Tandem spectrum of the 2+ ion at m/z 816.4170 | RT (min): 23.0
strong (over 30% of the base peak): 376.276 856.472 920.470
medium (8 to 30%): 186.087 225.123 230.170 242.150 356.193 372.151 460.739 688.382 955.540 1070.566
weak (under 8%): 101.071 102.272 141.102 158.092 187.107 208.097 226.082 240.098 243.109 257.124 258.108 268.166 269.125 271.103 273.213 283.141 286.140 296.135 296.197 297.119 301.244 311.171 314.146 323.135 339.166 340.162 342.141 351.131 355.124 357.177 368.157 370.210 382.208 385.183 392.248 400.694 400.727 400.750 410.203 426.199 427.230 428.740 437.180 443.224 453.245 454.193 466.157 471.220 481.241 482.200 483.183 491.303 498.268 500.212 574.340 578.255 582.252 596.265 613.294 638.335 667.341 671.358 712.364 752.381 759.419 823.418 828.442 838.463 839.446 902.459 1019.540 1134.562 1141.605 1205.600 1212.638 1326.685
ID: LQNAADVPANM(ox)DK(tmt) (prob. 99%)
Elemental formula: C65[13C]4H115N18[15N]O24S
Cleavages seen: 11 of 12
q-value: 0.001
From protein: Cytosolic purine 5'-nucleotidase (Nt5c2, D3ZMY7)
Protein's organism: Rattus norvegicus
Observed mass: 1630.819 Da
Ions assigned:
ion	m/z
imm(Q)	101.071
b2-NH3+	225.123
tag ion	230.170
b2+	242.150
internal NAA	257.124
internal AAD	258.108
internal VPA	268.166
internal PAN	283.141
internal ADV	286.140
internal QNA	314.146
b3-NH3+	339.166
b3+	356.193
internal AADV	357.177
internal NAAD	372.151
y1+	376.276
internal VPAN	382.208
internal QNAA	385.183
b4-NH3+	410.203
b4+	427.230
y6-CH4SO++	428.740
y6++	460.739
b5-NH3+	481.241
y2+	491.303
b5+	498.268
y3-CH4SO+	574.340
b6-NH3+	596.265
b6+	613.294
y3+	638.335
y4-CH4SO+	688.382
b7+	712.364
y4+	752.381
y5-CH4SO+	759.419
y5+	823.418
y6-CH4SO+	856.472
y6-H2O+	902.459
y6+	920.470
y7-CH4SO+	955.540
y7+	1019.540
y8-CH4SO+	1070.566
y8+	1134.562
y9-CH4SO+	1141.605
y9+	1205.600
y10-CH4SO+	1212.638
y11-CH4SO+	1326.685

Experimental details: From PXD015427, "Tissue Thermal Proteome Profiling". The specimen is from Rattus norvegicus. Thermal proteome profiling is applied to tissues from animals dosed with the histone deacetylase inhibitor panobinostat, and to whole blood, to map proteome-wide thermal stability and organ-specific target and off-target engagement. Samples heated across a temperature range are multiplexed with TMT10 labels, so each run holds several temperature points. Protease for the digest: trypsin. Mass spectrometer Q Exactive, fragmentation HCD.